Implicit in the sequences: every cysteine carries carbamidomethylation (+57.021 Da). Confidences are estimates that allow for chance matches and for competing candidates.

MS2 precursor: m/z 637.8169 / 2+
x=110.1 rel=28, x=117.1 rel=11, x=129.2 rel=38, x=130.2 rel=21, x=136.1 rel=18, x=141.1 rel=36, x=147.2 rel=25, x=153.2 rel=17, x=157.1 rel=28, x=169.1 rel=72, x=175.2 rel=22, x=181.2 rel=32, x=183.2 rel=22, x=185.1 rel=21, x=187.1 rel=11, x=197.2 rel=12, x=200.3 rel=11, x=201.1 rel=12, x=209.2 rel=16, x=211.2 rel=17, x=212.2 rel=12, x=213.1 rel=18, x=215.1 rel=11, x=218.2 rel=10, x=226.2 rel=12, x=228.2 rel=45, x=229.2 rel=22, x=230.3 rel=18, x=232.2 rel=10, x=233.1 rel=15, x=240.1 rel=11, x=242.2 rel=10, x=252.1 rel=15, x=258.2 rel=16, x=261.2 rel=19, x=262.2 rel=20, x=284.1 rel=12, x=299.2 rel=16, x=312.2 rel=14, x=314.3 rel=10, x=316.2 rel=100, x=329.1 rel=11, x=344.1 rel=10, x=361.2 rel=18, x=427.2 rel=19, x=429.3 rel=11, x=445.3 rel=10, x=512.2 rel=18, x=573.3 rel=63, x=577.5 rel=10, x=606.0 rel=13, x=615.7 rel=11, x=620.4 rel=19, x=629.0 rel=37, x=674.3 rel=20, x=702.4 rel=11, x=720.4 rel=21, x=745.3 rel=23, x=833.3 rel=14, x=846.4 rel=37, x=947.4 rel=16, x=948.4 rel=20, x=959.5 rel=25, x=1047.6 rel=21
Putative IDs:
1) [+26.0157]-AAM[+15.9949]LTATPDVDK [high]
Mods: an acetaldehyde adduct on the N-terminus and oxidation on M3
Monoisotopic mass: 1273.6224 Da
Precursor mass error: -2.5 ppm
Matched intensity: 41%
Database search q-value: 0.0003
Residues the ladder does not order: A1-A2, P8-D9
Matched peaks: 147.2 y1; 262.2 y2; 361.2 y3; 573.3 y5; 674.3 y6; 745.3 y7; 846.4 y8; 959.5 y9; 169.1 b2; 316.2 b3; 429.3 b4; 702.4 b7; 129.2 y1-H2O; 512.2 b5-H2O; 141.1 a2; 629.0 parent-H2O^2

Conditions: Taxonomy: Salmonella phage SPN3US. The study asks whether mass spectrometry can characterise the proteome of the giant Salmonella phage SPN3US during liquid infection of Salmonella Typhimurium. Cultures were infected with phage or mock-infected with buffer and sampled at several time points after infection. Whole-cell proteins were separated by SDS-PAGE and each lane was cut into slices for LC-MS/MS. The sample: material: cells; medium: M9CA medium with glucose. Protein cleavage by trypsin. Tandem mass spectra were obtained on Orbitrap Fusion Lumos. Low-resolution MS/MS; allow 0.5 m/z on fragment masses.